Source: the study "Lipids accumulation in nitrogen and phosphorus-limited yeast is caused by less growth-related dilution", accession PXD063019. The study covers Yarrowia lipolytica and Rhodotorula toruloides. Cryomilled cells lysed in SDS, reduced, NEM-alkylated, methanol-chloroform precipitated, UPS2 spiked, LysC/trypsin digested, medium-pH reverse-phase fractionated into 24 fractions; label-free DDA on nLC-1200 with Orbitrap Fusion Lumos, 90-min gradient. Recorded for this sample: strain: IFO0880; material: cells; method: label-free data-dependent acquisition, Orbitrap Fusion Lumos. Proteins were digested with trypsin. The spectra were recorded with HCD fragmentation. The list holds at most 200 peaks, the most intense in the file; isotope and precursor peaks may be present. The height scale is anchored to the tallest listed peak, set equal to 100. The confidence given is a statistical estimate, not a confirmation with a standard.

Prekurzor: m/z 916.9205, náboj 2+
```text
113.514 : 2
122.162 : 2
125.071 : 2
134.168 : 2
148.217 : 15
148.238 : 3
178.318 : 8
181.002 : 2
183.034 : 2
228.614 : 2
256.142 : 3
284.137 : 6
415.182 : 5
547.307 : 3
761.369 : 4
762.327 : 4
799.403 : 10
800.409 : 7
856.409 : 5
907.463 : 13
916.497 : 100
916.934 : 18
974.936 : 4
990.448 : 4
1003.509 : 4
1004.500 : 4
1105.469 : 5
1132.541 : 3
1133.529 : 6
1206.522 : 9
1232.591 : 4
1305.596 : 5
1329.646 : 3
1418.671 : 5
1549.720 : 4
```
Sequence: PWMIVTDHNYGEGSAR, probability 90%
PTMs: none | Chemical formula: C80H117N23O25S | Calculated mass: 1831.8312 Da | Bond coverage: 6 of 15 | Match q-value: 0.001 | Precursor neutral mass: 1831.826 Da | Cleavage: one end was not made by the enzyme | Residues whose order the peaks leave open: P1-W2, H8-R16
Assigned peaks: [(256.142, "a2"), (284.137, "b2"), (415.182, "b3"), (916.934, "parent^2+"), (990.448, "y9"), (1105.469, "y10"), (1206.522, "y11"), (1305.596, "y12"), (1418.671, "y13"), (1549.720, "y14")]